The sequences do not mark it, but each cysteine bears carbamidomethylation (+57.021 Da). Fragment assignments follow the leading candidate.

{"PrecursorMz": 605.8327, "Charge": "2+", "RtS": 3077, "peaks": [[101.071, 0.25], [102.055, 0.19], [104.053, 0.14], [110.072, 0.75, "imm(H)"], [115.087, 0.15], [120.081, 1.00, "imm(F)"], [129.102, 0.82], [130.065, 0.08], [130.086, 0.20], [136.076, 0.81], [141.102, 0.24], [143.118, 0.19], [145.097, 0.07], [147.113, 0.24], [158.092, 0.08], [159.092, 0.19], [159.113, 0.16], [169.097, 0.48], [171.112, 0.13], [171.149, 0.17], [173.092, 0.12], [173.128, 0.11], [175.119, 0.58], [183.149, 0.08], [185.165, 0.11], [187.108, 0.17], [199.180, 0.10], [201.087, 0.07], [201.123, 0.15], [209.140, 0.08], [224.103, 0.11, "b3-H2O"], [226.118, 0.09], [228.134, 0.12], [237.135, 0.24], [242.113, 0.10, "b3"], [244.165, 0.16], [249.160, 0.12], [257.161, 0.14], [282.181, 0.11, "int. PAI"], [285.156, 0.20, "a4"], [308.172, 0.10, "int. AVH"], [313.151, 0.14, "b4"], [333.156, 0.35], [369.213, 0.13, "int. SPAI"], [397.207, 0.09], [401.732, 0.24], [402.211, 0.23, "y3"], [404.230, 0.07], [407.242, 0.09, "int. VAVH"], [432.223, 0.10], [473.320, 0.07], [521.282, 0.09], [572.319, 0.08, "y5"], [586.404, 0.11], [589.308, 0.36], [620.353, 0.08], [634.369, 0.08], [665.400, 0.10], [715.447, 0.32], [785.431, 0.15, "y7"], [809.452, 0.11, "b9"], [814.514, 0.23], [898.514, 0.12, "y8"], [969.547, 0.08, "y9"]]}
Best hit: GSPAINVAVHVF (80%); or none of these (20%)
Precursor neutral mass: 1209.651 Da

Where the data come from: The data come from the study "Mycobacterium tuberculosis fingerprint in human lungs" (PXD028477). The study covers Homo sapiens and Mycobacterium tuberculosis H37Rv. Sample conditions: material: exhaled breath condensate; extract: total protein, trypsin digest. Digestion of the proteins employed trypsin. The peptides were measured on Q Exactive HF-X.